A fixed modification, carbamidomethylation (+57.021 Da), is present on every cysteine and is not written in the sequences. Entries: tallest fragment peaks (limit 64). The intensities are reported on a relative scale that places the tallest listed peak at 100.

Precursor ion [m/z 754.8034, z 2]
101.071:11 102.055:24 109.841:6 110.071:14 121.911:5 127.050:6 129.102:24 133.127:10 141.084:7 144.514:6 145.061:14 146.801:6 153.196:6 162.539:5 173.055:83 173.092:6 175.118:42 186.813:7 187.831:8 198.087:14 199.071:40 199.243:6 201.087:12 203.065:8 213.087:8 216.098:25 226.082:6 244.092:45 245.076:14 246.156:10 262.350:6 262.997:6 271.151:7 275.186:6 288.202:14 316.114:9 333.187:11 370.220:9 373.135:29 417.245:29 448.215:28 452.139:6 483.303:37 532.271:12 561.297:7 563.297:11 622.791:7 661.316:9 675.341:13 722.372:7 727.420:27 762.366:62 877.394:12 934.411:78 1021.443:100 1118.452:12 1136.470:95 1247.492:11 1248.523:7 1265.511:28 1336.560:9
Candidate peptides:
1. N[+0.9840]GAEDSGDTEDELR [99%]
PTMs: deamidation on N1 | Formula: C57H89N17O31 | Monoisotopic mass: 1507.5910 Da | Error: +0.8 ppm | Share of listed intensity explained: 67% | Bonds covered: 12 of 13 | Protein match: DNA repair protein XRCC1 (XRCC1, P18887) | Position in protein: 480-493 | Taxon: Homo sapiens | Neutral mass: 1507.592 Da | Order not fixed by the main ion series: N1-G2
What each peak is: 175.118 y1 +R, 288.202 y2 +L, 417.245 y3 +E, 532.271 y4 +D, 661.316 y5 +E, 762.366 y6 +T, 877.394 y7 +D, 934.411 y8 +G, 1021.443 y9 +S, 1136.470 y10 +D, 1265.511 y11 +E, 1336.560 y12 +A, 173.055 b2 +N[+0.9840]G, 244.092 b3 +A, 373.135 b4 +E, 1118.452 y10-H2O, 1247.492 y11-H2O, 226.082 b3-H2O, 145.061 a2, 216.098 a3, 173.092 int(AE-CO), 201.087 int(AE), 203.065 int(DS), 245.076 int(ED), 316.114 int(AED), 102.055 imm E

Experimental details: The sample was prepared from Homo sapiens. The study maps site-specific nuclear protein phosphorylation in resting T lymphocytes and in T lymphocytes stimulated with IL-2 for five minutes. SILAC labelling mixes both states in every run, and phosphopeptides were enriched with TiO2. The experiment was done in three biological replicates, each fractionated into several runs. The sample: material: T lymphocyte nuclei; extract: TiO2 phosphopeptide enrichment; silac mix: resting vs IL-2 stimulated 5 min. For these spectra the fragmentation method was HCD.